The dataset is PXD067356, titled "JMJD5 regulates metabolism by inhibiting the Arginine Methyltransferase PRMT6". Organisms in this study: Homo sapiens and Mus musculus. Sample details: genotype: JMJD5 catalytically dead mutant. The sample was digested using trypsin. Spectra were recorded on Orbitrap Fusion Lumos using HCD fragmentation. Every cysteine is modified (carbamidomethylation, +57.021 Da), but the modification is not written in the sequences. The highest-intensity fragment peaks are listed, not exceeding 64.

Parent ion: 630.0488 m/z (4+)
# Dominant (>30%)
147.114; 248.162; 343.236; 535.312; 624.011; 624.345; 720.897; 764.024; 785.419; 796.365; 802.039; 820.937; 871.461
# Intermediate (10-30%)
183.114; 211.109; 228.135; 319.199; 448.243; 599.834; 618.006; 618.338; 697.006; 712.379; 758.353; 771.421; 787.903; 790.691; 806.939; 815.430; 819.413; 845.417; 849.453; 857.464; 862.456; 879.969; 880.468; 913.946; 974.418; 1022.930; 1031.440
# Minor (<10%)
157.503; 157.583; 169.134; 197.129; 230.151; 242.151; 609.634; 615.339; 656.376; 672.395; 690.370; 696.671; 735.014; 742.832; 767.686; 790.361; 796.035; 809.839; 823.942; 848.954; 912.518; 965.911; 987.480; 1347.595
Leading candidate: LNSDNFHDANANRGGFDLTDPVK
Match confidence: confident, 99%
Modifications: none
Calculated monoisotopic mass: 2516.1680 Da
Error: -0.8 ppm
Share of listed intensity explained: 24%
Backbone bonds with an ion: 11 of 22
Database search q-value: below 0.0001
Source protein: Centrosomal protein of 192 kDa (CEP192, Q8TEP8)
Organism: Homo sapiens
Explained peaks: 147.114 = y_1; 211.109 = b_2-NH3; 228.135 = b_2; 343.236 = y_3; 609.634 = y_17+++; 672.395 = y_6; 696.671 = y_19+++; 697.006 = y_19+++ M+1; 735.014 = y_20+++; 764.024 = y_21+++; 787.903 = y_15++; 802.039 = y_22+++; 845.417 = y_16++; 913.946 = y_17++; 987.480 = y_18++
Apparently also in the isolation window: LQSLSRRLDELEEATK/3 at m/z 630.01, with 242.151 = b_2; 248.162 = y_2; 319.199 = y_3; 448.243 = y_4; 690.370 = y_6; 819.413 = y_7